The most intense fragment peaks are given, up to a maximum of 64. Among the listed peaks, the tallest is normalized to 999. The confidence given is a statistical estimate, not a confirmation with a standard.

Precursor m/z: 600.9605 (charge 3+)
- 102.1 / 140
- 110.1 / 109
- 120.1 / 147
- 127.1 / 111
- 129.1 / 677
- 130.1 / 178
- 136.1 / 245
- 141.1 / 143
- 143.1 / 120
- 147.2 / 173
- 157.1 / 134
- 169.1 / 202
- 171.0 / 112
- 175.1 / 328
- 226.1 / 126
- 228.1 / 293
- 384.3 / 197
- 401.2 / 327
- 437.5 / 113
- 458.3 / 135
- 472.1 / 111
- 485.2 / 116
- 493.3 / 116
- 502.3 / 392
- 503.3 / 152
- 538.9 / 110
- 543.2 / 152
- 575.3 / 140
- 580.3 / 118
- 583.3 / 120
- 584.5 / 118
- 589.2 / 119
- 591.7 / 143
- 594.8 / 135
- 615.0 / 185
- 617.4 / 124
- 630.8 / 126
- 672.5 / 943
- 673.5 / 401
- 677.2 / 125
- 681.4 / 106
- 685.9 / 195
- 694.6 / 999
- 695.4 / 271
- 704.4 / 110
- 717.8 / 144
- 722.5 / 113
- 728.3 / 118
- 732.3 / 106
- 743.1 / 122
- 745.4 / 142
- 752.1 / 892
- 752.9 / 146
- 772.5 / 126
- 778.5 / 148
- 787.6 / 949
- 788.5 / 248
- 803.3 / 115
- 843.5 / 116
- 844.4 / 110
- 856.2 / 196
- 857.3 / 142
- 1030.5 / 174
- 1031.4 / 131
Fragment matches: y12 2+ at 694.6 | y14 2+ at 787.6 | y6 at 672.5 | y13 2+ at 752.1 | y6 isotope at 673.5 | y4 at 502.3 | y1 at 175.1 | y3 at 401.2 | b3 at 228.1 | b10 at 1030.5 | y4 isotope at 503.3 | y1-H2O at 157.1 | b10 isotope at 1031.4 | y4-NH3 at 485.2 | y9 2+ at 472.1
Matches:
#1 GGLADC[Carbamidomethyl]RENGVGITPER (firm)
Modified residues: carbamidomethylation on C6; Chemical formula: C72H121N25O27S; Protein: Microtubule-associated protein (Map4, A0A0G2JFH2); Position in protein: 847-863; Taxon: Mus musculus; Precursor neutral mass: 1799.860 Da

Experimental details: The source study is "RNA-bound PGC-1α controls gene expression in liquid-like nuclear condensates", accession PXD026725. Organism of origin: Mus musculus. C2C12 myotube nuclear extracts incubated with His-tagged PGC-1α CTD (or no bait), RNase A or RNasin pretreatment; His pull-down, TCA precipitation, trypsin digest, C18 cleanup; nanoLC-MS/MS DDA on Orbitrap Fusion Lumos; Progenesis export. The proteins were cleaved with trypsin. Fragment masses are of low resolution, good to about 0.5 m/z.